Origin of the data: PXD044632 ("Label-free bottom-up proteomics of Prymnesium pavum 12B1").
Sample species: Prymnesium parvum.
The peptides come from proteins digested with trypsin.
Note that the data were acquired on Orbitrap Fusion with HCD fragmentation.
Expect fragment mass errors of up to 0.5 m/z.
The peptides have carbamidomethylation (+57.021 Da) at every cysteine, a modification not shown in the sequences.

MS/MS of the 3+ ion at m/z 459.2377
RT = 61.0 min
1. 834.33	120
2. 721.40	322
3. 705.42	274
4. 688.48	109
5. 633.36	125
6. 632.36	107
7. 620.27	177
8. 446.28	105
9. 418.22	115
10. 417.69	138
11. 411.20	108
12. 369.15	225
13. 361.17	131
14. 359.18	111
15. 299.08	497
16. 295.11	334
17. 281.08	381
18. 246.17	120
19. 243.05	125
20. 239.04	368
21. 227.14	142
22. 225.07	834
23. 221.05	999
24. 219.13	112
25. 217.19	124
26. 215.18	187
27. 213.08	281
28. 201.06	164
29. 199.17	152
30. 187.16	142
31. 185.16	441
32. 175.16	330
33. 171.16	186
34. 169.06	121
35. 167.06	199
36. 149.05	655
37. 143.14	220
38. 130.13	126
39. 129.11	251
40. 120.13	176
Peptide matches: {"EGLELLTSDKDR": 0.90}
Modified residues: none
Formula: C57H98N16O23
Monoisotopic mass: 1374.6991 Da
Precursor error: -5.7 ppm
Share of listed intensity explained: 17%
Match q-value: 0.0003
Measured neutral mass: 1374.691 Da
Order not fixed by the main ion series: E1-G2, L3-L5, S8-D9, K10-D11
Identified fragments:
175.16 y1
418.22 y3
620.27 y5
721.40 y6
361.17 y6^2
834.33 y7
417.69 y7^2
187.16 b2
169.06 b2-18
411.20 b4-18